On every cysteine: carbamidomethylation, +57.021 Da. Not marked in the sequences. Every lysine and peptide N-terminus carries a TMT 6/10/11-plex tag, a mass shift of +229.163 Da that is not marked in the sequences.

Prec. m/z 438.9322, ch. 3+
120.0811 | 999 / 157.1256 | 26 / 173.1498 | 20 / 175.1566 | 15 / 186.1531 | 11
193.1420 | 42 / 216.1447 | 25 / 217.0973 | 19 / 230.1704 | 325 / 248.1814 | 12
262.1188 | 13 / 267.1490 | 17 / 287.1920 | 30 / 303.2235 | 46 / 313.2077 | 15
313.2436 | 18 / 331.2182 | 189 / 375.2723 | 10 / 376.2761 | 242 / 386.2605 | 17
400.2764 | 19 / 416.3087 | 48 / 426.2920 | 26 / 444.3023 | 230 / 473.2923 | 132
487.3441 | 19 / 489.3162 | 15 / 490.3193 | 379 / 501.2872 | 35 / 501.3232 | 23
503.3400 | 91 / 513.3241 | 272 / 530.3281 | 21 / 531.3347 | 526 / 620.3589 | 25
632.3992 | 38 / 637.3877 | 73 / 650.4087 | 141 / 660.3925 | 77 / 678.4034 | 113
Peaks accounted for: 376.2761 -> y_1+ +K, 490.3193 -> y_2+ +N, 637.3877 -> y_3+ +F, 331.2182 -> b_1+ +T, 444.3023 -> b_2+ +L, 531.3347 -> b_3+ +S, 678.4034 -> b_4+ +F, 473.2923 -> y_2-NH3+, 620.3589 -> y_3-NH3+, 426.2920 -> b_2-H2O+, 513.3241 -> b_3-H2O+, 660.3925 -> b_4-H2O+, 303.2235 -> a_1+, 416.3087 -> a_2+, 503.3400 -> a_3+, 650.4087 -> a_4+, 262.1188 -> FN internal, 120.0811 -> imm(F), 230.1704 -> cleaved tag
Proposed sequence: TLSFFNK [0.99]
Mods: only the fixed ones
Elemental formula: C57[13C]8H101N11[15N]2O15
Theoretical neutral mass: 1313.7749 Da
Bond coverage: 6 of 6
Organism: Homo sapiens
Measured neutral mass: 1313.775 Da
Order not fixed by the main ion series: none

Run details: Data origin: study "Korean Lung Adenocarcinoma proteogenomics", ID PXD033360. This sample is of Homo sapiens origin. Digest: trypsin. The instrument was Q Exactive, and the fragmentation method was HCD.